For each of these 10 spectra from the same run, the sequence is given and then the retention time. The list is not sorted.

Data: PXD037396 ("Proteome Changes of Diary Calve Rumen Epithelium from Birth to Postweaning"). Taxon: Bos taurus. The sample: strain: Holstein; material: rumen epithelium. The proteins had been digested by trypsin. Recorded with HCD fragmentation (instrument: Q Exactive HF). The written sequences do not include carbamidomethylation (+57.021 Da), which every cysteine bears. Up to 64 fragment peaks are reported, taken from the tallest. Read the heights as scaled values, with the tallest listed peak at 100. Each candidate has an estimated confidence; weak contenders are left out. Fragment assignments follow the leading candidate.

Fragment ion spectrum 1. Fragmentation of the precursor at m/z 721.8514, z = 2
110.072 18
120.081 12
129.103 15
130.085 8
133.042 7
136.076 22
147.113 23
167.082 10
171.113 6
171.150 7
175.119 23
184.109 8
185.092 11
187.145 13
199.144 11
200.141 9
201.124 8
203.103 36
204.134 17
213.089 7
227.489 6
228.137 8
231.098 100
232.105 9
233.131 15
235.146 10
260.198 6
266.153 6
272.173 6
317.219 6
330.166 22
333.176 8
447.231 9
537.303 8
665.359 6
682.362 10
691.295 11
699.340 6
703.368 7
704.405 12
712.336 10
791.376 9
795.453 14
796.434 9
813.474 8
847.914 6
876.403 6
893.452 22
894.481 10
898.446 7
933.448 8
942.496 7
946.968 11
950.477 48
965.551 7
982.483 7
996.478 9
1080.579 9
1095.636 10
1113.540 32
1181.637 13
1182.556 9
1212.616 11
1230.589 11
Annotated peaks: 129.103: y1-H2O, 130.085: y1-NH3, 136.076: immonium Y, 147.113: y1, 203.103: a2, 213.089: b2-H2O, 231.098: b2, 260.198: y2, 330.166: b3, 447.231: y7 2+, 537.303: y4, 665.359: y5, 893.452: y7, 933.448: y8-NH3, 950.477: y8, 1113.540: y9, 1212.616: y10
Sequence: TEVYGPMQNYLK, near certain
Retention time: 40.1 min

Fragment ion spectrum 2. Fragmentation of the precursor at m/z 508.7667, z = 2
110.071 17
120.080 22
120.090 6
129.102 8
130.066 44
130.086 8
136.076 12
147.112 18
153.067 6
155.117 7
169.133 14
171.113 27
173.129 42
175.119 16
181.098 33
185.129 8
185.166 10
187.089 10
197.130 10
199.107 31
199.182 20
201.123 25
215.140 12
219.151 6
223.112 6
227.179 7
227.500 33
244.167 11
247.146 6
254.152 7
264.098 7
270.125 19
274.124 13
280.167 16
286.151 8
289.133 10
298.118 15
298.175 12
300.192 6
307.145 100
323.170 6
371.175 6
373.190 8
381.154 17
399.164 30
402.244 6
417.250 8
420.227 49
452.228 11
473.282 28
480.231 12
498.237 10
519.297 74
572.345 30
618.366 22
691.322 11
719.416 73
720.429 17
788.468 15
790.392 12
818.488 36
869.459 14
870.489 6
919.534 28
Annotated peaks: 129.102: y1-H2O, 130.086: y1-NH3, 147.112: y1, 270.125: a2, 289.133: y2-H2O, 298.118: b2, 300.192: internal TVV, 307.145: y2, 371.175: a3, 373.190: internal VIC, 381.154: b3-H2O, 399.164: b3, 420.227: y3, 480.231: b4-H2O, 498.237: b4, 519.297: y4, 618.366: y5, 719.416: y6
Sequence: [Gln->pyro-Glu]-QWTVVICK, near certain
Retention time: 49.2 min

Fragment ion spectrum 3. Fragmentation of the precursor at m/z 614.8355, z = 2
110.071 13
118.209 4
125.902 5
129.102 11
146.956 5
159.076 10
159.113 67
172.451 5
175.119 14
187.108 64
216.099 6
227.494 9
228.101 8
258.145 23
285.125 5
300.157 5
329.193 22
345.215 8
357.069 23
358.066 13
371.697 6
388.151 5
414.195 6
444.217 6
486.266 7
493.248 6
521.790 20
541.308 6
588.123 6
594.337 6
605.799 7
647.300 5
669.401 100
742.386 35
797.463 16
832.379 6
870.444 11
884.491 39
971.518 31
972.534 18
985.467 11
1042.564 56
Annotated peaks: 129.102: y1-H2O, 159.076: internal AS, 159.113: a2, 187.108: b2, 216.099: internal SQ, 258.145: b3, 345.215: y3, 414.195: b5-H2O, 486.266: y9 2+, 521.790: y10 2+, 669.401: y6, 797.463: y7, 884.491: y8, 971.518: y9, 1042.564: y10
Sequence: SVASSQPARPTK, near certain
Retention time: 7.5 min

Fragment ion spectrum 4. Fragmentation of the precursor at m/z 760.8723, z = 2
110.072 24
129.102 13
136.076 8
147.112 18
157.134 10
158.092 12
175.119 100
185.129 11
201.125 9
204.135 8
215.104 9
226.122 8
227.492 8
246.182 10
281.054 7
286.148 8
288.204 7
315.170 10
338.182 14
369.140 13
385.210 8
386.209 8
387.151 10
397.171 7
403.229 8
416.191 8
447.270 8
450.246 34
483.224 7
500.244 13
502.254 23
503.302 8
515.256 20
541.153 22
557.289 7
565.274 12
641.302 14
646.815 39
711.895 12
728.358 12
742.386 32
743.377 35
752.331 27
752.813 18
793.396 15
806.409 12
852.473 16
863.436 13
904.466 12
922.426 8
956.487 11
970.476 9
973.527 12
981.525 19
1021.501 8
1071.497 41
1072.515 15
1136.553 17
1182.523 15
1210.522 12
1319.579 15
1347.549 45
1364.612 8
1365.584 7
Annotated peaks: 158.092: y1-NH3, 175.119: y1, 201.125: a2, 286.148: y2-NH3, 450.246: y3, 483.224: b4-NH3, 500.244: b4, 565.274: y4, 646.815: y10 2+, 728.358: b6, 922.426: y7, 1021.501: y8, 1071.497: b9
Sequence: LDRDVEVEDFQR, near certain
Retention time: 24.9 min

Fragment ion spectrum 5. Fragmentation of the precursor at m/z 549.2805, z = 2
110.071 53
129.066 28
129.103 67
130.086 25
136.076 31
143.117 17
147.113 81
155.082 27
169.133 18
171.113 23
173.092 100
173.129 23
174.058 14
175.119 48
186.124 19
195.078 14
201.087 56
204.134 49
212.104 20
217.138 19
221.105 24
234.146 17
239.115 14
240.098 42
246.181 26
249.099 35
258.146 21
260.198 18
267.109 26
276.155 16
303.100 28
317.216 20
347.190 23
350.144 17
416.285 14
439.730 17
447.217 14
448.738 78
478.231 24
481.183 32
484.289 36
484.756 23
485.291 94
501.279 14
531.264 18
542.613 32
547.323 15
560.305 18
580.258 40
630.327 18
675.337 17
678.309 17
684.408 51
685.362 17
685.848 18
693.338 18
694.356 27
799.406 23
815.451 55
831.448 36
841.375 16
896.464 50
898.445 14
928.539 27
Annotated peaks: 110.071: immonium H, 129.103: y1-H2O, 130.086: y1-NH3, 147.113: y1, 173.092: a2, 186.124: y2-H2O, 201.087: b2, 204.134: y2, 317.216: y3, 350.144: internal PDH, 416.285: y4, 439.730: y8-H2O 2+, 447.217: b8 2+, 448.738: y8 2+, 481.183: internal PDHM, 547.323: y5, 580.258: internal PDHMV, 693.338: internal PDHMVL, 799.406: y7, 896.464: y8
Sequence: AEPDHMVLGK selected as M+1, very likely; else EHAELEELK, long shot
Retention time: 15.5 min

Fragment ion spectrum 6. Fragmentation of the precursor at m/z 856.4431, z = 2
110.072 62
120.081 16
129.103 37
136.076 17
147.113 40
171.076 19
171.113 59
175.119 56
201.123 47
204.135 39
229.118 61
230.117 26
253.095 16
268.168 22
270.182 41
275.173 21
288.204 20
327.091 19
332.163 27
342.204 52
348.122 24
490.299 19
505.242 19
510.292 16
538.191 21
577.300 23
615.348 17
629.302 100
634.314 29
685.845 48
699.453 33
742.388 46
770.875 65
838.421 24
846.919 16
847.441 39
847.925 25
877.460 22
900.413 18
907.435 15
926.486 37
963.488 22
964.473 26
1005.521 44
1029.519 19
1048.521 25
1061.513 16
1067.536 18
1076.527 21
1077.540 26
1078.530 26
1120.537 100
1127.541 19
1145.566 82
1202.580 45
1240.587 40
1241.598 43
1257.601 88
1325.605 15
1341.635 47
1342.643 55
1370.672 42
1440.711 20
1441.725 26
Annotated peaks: 110.072: immonium H, 175.119: y1, 201.123: a2, 229.118: b2, 253.095: internal HD, 288.204: y2, 342.204: b3, 490.299: y4, 629.302: y10 2+, 685.845: y11 2+, 742.388: y12 2+, 847.441: prec-H2O 2+, 847.925: prec-NH3 2+, 877.460: y7, 1005.521: y8, 1120.537: y9, 1240.587: y10-NH3, 1241.598: y10-NH3 isotope, 1257.601: y10, 1370.672: y11
Sequence: DLLLHDQCQVTTLR, near certain
Retention time: 34.7 min

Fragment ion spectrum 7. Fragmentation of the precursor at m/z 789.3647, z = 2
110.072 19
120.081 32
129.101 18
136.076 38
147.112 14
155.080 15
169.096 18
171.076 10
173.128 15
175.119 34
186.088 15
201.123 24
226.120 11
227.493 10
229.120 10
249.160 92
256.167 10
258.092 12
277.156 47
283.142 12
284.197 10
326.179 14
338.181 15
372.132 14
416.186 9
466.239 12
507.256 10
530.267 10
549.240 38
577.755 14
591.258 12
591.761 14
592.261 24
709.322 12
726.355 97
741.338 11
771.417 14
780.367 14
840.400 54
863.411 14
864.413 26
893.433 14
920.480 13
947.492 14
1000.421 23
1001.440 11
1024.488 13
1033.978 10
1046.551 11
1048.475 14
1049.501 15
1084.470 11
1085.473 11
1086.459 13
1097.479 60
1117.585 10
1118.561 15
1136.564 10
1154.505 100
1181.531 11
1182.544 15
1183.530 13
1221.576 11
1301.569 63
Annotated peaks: 120.081: immonium F, 136.076: immonium Y, 155.080: internal GP, 175.119: y1, 249.160: a2, 258.092: internal PC, 277.156: b2, 338.181: y2, 372.132: internal PCN, 466.239: y3, 549.240: y8 2+, 577.755: y9 2+, 709.322: y5-NH3, 726.355: y5, 780.367: prec-H2O 2+, 840.400: y6, 1000.421: y7, 1097.479: y8, 1154.505: y9, 1301.569: y10
Sequence: LYFGPCNPYQYR, near certain
Retention time: 41.8 min

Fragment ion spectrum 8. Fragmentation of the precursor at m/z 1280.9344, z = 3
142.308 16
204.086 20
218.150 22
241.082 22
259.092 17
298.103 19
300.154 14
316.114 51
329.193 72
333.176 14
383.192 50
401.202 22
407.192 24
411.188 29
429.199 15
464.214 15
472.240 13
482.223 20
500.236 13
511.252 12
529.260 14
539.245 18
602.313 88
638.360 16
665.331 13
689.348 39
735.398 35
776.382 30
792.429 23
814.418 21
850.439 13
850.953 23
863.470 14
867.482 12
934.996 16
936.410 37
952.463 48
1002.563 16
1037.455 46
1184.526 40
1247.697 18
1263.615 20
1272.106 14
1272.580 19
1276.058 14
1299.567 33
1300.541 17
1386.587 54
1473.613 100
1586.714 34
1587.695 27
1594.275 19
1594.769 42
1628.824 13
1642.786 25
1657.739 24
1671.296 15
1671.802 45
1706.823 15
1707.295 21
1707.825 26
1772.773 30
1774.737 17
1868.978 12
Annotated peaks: 218.150: y2, 241.082: b2-H2O, 259.092: b2, 298.103: b3-H2O, 300.154: internal EGI, 316.114: b3, 333.176: y3, 401.202: a4, 407.192: internal PPPD, 411.188: b4-H2O, 429.199: b4, 472.240: a5, 482.223: b5-H2O, 500.236: b5, 511.252: internal PNDAI, 539.245: b6-H2O, 602.313: y6, 689.348: y7, 776.382: y8, 936.410: y9, 1037.455: y10, 1184.526: y11, 1299.567: y12, 1386.587: y13, 1473.613: y14, 1586.714: y15, 1594.275: y31 2+, 1594.769: y31 2+ isotope, 1642.786: y32 2+, 1657.739: y16, 1671.296: y33 2+, 1671.802: y33 2+ isotope, 1706.823: y34 2+, 1772.773: y17
Sequence: EEGIAGPPPDSLKPLGPNDAIDALSSDFTCSSPTADAK, very likely
Retention time: 53.1 min

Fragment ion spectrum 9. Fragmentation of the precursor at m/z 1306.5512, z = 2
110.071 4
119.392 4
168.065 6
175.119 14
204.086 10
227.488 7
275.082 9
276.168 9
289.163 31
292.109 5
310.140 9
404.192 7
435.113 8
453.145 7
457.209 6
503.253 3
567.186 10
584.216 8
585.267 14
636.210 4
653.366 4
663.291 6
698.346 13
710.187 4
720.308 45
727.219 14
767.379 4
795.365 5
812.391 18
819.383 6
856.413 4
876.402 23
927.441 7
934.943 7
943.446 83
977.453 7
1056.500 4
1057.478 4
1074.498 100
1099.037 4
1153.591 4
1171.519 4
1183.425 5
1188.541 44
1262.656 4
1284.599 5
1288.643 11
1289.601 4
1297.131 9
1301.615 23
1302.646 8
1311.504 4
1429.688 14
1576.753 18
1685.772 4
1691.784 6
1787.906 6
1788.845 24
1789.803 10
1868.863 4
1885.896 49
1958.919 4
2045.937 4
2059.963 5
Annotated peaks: 175.119: y1, 275.082: internal CN, 289.163: y2, 310.140: internal PPD, 404.192: y3, 435.113: internal CNC, 453.145: b3, 457.209: internal PPDF, 503.253: y4, 567.186: b4, 585.267: internal PPDFQ, 663.291: y5, 710.187: b5-NH3, 720.308: y6, 727.219: b5, 819.383: y7, 876.402: y8, 934.943: y17-NH3 2+, 943.446: y17 2+, 977.453: y9, 1056.500: y10-H2O, 1057.478: y10-NH3, 1074.498: y10, 1171.519: y11-NH3, 1183.425: b9, 1188.541: y11, 1284.599: y12-NH3, 1301.615: y12, 1429.688: y13, 1576.753: y14, 1691.784: y15, 1788.845: y16, 1868.863: y17-NH3, 1885.896: y17, 2045.937: y18
Sequence: YECNCPPDFQLNPTGVGCVDNR, near certain
Retention time: 41.5 min

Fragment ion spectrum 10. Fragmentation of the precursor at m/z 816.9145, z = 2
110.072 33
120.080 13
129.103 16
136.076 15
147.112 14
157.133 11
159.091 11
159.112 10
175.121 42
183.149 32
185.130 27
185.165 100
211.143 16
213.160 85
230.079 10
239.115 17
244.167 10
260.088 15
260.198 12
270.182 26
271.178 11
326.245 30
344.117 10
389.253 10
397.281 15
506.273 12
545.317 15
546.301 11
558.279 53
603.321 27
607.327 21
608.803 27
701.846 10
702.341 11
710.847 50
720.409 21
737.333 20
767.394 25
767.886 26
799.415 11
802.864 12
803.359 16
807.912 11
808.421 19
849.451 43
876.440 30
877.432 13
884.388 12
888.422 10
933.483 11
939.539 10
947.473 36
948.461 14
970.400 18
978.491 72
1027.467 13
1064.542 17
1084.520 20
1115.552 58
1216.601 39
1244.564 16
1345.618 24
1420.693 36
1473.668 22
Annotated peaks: 110.072: immonium H, 120.080: immonium F, 175.121: y1, 185.165: a2, 213.160: b2, 239.115: internal TH, 270.182: b3, 271.178: y2-NH3, 506.273: y4, 558.279: y9 2+, 607.327: y5, 608.803: y10 2+, 701.846: y12-H2O 2+, 702.341: y12-NH3 2+, 710.847: y12 2+, 720.409: y6, 767.394: y13 2+, 807.912: prec-H2O 2+, 808.421: prec-NH3 2+, 849.451: y7, 978.491: y8, 1115.552: y9, 1216.601: y10, 1420.693: y12
Sequence: VLGFTHEEITSMLR, very likely
Retention time: 47.7 min